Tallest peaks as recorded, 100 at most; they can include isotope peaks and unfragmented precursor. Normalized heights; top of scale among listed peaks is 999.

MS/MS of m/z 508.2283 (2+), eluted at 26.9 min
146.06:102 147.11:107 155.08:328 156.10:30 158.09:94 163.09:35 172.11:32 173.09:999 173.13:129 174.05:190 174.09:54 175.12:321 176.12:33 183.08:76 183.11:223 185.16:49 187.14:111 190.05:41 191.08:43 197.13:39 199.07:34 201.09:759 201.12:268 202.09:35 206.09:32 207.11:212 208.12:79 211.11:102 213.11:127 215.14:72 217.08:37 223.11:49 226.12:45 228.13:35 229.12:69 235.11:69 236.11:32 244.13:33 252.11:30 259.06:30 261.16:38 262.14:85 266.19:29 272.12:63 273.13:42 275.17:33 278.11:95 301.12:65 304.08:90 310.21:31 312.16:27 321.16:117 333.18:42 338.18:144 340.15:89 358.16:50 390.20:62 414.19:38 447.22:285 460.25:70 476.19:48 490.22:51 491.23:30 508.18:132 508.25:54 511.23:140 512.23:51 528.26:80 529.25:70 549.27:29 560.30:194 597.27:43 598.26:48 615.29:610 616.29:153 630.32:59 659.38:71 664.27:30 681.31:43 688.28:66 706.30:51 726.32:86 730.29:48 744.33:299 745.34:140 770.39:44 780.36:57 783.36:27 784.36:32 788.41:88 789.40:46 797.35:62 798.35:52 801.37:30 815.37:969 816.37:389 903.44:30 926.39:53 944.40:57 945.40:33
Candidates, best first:
- AEAESW(kyn)YR | 0.90
Mods: oxidation to kynurenine on W6
Formula: C44H62N12O16
Calculated mass: 1014.4407 Da
Precursor error: +1.4 ppm
Precursor neutral mass: 1014.442 Da
Peaks accounted for: 175.12: y(1) +R; 338.18: y(2) +Y; 528.26: y(3) +W(kyn); 615.29: y(4) +S; 744.33: y(5) +E; 815.37: y(6) +A; 201.09: b(2) +AE; 272.12: b(3) +A; 158.09: y(1)-NH3; 321.16: y(2)-NH3; 511.23: y(3)-NH3; 597.27: y(4)-H2O; 598.26: y(4)-NH3; 726.32: y(5)-H2O; 797.35: y(6)-H2O; 926.39: y(7)-H2O; 183.08: b(2)-H2O; 173.09: a(2); 244.13: a(3); 199.07: internal ES-H2O; 217.08: internal ES; 278.11: internal SW(kyn); 174.09: a(2) 13C; 176.12: y(1) 13C; 202.09: b(2) 13C; 616.29: y(4) 13C; 745.34: y(5) 13C; 816.37: y(6) 13C

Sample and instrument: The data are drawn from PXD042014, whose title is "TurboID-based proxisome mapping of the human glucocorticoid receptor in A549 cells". Sample source (organism): Homo sapiens. The sample: strain: A549; material: cells; extract: streptavidin pull-down of biotinylated proteins. Digestion: trypsin. The instrument was Q Exactive HF, and the fragmentation method was HCD.